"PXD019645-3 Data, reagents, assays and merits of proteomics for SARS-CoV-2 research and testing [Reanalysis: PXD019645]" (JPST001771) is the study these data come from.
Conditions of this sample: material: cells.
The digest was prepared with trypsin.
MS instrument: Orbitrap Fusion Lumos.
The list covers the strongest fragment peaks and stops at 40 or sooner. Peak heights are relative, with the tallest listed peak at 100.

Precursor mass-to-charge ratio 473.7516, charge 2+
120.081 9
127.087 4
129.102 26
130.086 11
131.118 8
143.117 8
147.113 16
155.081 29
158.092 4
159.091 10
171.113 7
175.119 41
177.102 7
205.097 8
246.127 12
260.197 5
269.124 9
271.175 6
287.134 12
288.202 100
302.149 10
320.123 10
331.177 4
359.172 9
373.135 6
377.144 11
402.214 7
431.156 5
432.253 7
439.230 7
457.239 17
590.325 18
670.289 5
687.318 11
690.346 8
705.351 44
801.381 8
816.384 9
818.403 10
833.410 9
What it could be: {"KQDEWIK": "moderate, 75%", "KQEEERK": "very weak, 20%"}
Ions assigned for the leading candidate: {"129.102": "y(1)-H2O", "147.113": "y(1)", "687.318": "b(5)", "130.086": "y(1)-NH3", "159.091": "W immonium", "818.403": "y(6)", "801.381": "y(6)-NH3", "690.346": "y(5)", "260.197": "y(2)", "670.289": "b(5)-NH3"}